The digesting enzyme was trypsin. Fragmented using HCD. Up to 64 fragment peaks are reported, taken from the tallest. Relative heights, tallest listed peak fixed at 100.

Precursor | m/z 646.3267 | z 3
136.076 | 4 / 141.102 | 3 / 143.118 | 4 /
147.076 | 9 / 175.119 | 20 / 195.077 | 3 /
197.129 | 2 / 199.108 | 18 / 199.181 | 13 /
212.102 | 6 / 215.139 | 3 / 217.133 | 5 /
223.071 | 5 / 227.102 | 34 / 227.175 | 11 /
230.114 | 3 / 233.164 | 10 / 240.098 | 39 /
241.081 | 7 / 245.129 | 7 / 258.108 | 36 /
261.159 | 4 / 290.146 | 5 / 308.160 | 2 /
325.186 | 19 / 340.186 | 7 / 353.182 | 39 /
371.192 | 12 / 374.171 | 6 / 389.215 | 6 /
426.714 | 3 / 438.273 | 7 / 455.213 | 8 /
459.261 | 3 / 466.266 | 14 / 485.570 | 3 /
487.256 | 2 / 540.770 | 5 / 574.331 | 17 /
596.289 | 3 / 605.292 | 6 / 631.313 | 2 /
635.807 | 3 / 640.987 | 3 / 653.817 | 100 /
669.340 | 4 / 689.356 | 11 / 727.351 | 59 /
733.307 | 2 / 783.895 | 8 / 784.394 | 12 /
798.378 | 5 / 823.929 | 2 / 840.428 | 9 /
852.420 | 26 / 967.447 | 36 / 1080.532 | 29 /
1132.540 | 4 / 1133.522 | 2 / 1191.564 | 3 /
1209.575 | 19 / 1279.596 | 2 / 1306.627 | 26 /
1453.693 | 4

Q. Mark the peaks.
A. 175.119: y1+ | 290.146: y2+ | 389.215: y3+ | 574.331: y4+ | 689.356: y5+ | 852.420: y6+ | 426.714: y6++ | 967.447: y7+ | 1080.532: y8+ | 540.770: y8++ | 1209.575: y9+ | 605.292: y9++ | 1306.627: y10+ | 653.817: y10++ | 1453.693: y11+ | 727.351: y11++ | 783.895: y12++ | 840.428: y13++ | 258.108: b2+ | 371.192: b3+ | 1191.564: y9-H2O+ | 596.289: y9-H2O++ | 240.098: b2-H2O+ | 241.081: b2-NH3+ | 353.182: b3-H2O+ | 466.266: b4-H2O+ | 230.114: a2+ | 199.108: internal PE-CO | 199.181: internal II-CO | 217.133: internal FP-CO | 227.102: internal PE | 227.175: internal II | 233.164: internal IF-CO | 245.129: internal FP | 261.159: internal IF | 340.186: internal PEI | 374.171: internal FPE | 455.213: internal PEID | 487.256: internal IFPE | 733.307: internal PEIDYD | 136.076: imm(Y) | 784.394: y12++ isotope

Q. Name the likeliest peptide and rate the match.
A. EQIIFPEIDYDK(cam)VDR
Posterior probability: 90%
Competing matches: none in contention